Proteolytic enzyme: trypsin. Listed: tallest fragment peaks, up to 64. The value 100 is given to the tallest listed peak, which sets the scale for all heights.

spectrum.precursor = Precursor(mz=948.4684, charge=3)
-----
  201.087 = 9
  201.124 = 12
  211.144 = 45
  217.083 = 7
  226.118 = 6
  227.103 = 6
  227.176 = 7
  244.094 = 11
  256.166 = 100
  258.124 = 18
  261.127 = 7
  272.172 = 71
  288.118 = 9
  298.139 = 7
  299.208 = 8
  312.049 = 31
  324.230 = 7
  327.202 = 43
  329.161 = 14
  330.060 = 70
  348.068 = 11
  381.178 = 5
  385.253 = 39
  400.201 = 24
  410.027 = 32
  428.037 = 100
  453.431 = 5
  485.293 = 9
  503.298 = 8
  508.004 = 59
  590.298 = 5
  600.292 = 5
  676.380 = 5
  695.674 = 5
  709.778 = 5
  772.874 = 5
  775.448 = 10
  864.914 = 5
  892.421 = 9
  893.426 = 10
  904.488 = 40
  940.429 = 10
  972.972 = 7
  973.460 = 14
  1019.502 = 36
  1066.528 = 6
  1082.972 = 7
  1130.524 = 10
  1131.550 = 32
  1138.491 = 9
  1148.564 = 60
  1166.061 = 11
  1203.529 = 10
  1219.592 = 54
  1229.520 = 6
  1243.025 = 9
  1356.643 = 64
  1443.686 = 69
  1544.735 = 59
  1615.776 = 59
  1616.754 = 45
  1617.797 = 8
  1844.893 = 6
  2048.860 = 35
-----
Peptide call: AALAWAESVTDIATSHAEDEVYQPLR
P(correct): 99%
PTMs: none; Formula: C125H191N33O43; Calculated mass: 2842.3774 Da; Precursor neutral mass: 2842.383 Da; Order not shown by the fragments: A1-L3, W5-A6, E7-V9, T10-I12, P24-R26
Identified fragments: 385.25 y3, 676.38 y5, 775.45 y6, 904.49 y7, 1019.50 y8, 1148.56 y9, 1219.59 y10, 1356.64 y11, 1443.69 y12, 1544.74 y13, 772.87 y13++, 1615.78 y14, 972.97 y17++, 1130.52 y20++, 256.17 b3, 327.20 b4, 1166.06 b22++, 1131.55 y9-NH3, 299.21 a4, 201.09 int. AE, 201.12 int. VT, 211.14 int. PL, 217.08 int. ES, 226.12 int. QP, 258.12 int. AW, 288.12 int. AES, 329.16 int. AWA